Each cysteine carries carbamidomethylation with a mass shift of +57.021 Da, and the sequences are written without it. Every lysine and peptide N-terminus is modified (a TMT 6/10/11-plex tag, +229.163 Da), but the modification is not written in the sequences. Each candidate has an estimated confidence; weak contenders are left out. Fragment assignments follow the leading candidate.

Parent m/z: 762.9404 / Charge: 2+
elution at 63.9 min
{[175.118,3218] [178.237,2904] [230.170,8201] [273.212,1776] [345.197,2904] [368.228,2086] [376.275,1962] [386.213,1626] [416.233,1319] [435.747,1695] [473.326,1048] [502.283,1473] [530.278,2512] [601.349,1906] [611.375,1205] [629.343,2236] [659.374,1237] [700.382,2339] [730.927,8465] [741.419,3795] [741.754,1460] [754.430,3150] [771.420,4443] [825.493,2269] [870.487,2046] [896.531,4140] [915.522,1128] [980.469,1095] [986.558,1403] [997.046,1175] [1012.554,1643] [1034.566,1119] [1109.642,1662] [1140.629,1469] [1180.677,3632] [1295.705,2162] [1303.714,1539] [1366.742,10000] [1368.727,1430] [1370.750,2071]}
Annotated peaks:
* 230.170 = whole tag
* 771.420 = b6
* 896.531 = y9
* 1180.677 = y12
* 175.118 = y1
* 754.430 = prec-NH3²⁺
* 345.197 = b1
* 530.278 = b3
* 700.382 = b5
* 825.493 = y8
* 629.343 = b4
* 368.228 = y3-NH3
* 870.487 = b7
* 601.349 = a4
* 1109.642 = y11
* 1012.554 = b9
* 502.283 = a3
* 1140.629 = b10
* 416.233 = b2
Plausible peptides:
- N(deam)ANVAAVAAQPLR (99%)
Mods: deamidation on N1; Monoisotopic mass: 1523.8623 Da; Mass error: +2.6 ppm; Backbone bonds with an ion: 10 of 12; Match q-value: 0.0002; Species: Felis catus; Order not fixed by the main ion series: P11-L12

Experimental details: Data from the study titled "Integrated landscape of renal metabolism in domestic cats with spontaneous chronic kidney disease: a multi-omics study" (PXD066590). The biological material was derived from Felis catus. Recorded for this sample: material: kidney cortex. Cleaved with trypsin. Instrument for these spectra: Orbitrap Fusion Lumos.